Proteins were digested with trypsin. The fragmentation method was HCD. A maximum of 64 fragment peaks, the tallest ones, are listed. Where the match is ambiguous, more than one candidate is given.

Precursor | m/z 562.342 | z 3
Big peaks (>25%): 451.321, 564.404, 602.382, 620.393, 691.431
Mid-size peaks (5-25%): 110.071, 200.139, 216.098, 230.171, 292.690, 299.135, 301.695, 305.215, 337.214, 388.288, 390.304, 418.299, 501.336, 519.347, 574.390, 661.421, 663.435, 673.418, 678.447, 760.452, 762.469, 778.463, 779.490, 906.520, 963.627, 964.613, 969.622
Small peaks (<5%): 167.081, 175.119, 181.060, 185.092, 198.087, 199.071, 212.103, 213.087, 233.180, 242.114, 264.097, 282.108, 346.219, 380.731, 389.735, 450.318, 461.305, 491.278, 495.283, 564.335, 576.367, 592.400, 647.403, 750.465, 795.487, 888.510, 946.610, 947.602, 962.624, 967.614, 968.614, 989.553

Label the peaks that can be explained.
451.32: y1+
564.40: y2+
678.45: y3+
779.49: y4+
418.30: b1+
519.35: b2+
620.39: b3+
691.43: b4+
778.46: b5+
906.52: b6+
661.42: y3-NH3+
762.47: y4-NH3+
501.34: b2-H2O+
602.38: b3-H2O+
673.42: b4-H2O+
760.45: b5-H2O+
888.51: b6-H2O+
989.55: b7-H2O+
390.30: a1+
592.40: a3+
663.44: a4+
750.47: a5+
198.09: int. SQ-H2O
216.10: int. SQ
305.22: whole tag

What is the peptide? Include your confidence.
{"[TMTpro]-LTTASQTNIK[TMTpro]": 0.99}

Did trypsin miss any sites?
None were missed.

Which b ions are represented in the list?
b1, b2, b3, b4, b5 and b6.